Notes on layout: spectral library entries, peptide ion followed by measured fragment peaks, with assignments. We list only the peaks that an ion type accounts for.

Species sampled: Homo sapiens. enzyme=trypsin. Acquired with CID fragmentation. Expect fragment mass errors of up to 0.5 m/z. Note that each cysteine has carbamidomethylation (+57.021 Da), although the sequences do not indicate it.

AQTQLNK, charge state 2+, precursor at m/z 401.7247
147.10  0.01 "y1"
183.08  0.05 "b2-NH3"
200.01  0.11 "b2"
261.11  0.03 "y2"
374.17  0.02 "y3"
392.77  1.00 "prec-H2O^2+"
429.21  0.01 "b4"
502.21  0.03 "y4"
542.26  0.03 "b5"
603.33  0.35 "y5"
604.34  0.05 "y5 isotope"
656.32  0.02 "b6"
Probability: 99%

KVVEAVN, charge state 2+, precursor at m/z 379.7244
132.97  0.23 "y1"
232.09  0.04 "y2"
303.11  0.05 "y3"
327.18  0.09 "b3"
370.84  0.19 "prec-H2O^2+"
432.17  0.09 "y4"
456.25  0.05 "b4"
527.41  0.06 "b5"
531.28  0.02 "y5"
626.36  1.00 "b6"
Probability: 98%